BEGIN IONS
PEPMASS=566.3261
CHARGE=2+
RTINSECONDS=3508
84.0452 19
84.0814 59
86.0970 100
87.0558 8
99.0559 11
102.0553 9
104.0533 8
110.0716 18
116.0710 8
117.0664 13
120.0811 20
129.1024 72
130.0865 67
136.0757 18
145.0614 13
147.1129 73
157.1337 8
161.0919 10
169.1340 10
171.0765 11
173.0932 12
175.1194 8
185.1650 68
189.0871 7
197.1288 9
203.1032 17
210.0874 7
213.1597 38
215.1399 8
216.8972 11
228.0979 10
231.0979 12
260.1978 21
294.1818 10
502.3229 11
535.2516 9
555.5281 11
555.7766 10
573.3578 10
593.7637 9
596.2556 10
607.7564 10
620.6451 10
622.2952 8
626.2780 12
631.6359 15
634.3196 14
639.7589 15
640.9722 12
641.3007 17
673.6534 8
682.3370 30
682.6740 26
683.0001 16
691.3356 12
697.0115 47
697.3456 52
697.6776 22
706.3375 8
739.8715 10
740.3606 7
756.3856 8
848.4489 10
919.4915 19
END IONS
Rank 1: VLATLVQEMK (confident)
Modified residues: none
Chemical formula: C50H90N12O15S
Theoretical neutral mass: 1130.6369 Da
Precursor mass error: +0.6 ppm
Cleavages seen: 5 of 9
Order not shown by the fragments: V1-L2, T4-L5, Q7-M9
Peak identities: 147.1129 y(1) | 535.2516 y(4) | 634.3196 y(5) | 848.4489 y(7) | 919.4915 y(8) | 213.1597 b(2) | 129.1024 y(1)-H2O | 130.0865 y(1)-NH3 | 185.1650 a(2) | 84.0452 immonium E-H2O | 84.0814 immonium K-NH3 | 86.0970 immonium L/I | 102.0553 immonium E | 104.0533 immonium M

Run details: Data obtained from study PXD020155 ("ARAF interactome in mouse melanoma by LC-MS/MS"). The origin of the sample is Mus musculus. Sample conditions: strain: NRAS-mutated mouse melanoma cells; material: cultured melanoma cells; medium: HAM F-12 with 10% fetal bovine serum; extract: anti-ARAF immunoprecipitation, on-bead tryptic digest. For digestion, trypsin was used. Fragmentation was carried out by HCD, with Q Exactive HF-X as the instrument.